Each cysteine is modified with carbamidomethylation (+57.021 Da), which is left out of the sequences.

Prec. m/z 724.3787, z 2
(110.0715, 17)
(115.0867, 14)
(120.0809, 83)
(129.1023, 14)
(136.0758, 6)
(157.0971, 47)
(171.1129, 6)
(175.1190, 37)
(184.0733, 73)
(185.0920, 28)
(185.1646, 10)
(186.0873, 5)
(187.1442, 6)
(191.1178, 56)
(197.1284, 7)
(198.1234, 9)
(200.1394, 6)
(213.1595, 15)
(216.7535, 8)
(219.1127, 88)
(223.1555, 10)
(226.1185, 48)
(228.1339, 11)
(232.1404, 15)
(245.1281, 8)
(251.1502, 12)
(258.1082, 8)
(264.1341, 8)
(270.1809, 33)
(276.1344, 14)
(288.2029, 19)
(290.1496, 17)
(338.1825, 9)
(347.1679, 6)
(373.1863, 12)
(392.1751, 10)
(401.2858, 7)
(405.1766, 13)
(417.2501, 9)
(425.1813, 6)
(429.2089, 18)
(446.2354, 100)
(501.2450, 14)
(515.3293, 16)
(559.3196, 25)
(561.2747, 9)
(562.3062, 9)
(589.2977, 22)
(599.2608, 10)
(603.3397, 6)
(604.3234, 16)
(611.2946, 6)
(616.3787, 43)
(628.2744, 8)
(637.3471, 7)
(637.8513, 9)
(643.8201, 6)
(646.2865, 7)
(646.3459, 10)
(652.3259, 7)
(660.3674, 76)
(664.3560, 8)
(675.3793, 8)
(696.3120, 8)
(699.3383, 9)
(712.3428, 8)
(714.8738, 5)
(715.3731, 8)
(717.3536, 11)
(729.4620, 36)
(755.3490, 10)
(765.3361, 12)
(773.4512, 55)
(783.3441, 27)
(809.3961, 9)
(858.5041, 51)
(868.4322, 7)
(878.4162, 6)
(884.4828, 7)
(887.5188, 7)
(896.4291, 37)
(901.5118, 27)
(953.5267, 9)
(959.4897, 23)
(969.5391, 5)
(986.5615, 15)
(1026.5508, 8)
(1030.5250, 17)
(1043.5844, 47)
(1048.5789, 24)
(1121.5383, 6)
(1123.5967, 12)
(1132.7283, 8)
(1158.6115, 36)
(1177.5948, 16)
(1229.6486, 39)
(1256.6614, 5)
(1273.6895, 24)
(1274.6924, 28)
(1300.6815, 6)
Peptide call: FAADGQELTNLLR
ID confidence: 99%
Also possible: nothing close
Elemental formula: C63H102N18O21 | Explained intensity: 33% | Bonds covered: 12 of 12 | From protein: Transaldolase (A0A0F7SQE1) | Protein positions: 308-320 | Observed mass: 1446.743 Da
Peak assignments:
120.0809,immonium F
175.1190,y1
191.1178,a2
219.1127,b2
258.1082,internal AAD
288.2029,y2
290.1496,b3
401.2858,y3
405.1766,b4
515.3293,y4
616.3787,y5
715.3731,prec-H2O 2+
729.4620,y6
858.5041,y7
969.5391,y8-NH3
986.5615,y8
1026.5508,y9-NH3
1043.5844,y9
1158.6115,y10
1229.6486,y11
1300.6815,y12
Likely interfering peptide: SPTCSIHIPQFQLTIPSSR (3+), giving b2 185.0920, y4 446.2354, y5 559.3196, b6 646.2865, y6 660.3674, y7 773.4512, b7 783.3441, b8 896.4291, y8 901.5118, y9 1048.5789, b10 1121.5383, y11 1273.6895

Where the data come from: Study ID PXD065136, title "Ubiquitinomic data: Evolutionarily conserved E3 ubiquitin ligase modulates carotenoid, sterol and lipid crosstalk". The material is from Phaffia rhodozyma. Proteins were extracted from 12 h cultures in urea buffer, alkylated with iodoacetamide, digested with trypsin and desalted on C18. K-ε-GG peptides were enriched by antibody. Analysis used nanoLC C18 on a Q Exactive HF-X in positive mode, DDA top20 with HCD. The protein sample was treated with trypsin for digestion. Data were collected with HCD fragmentation on Q Exactive HF-X.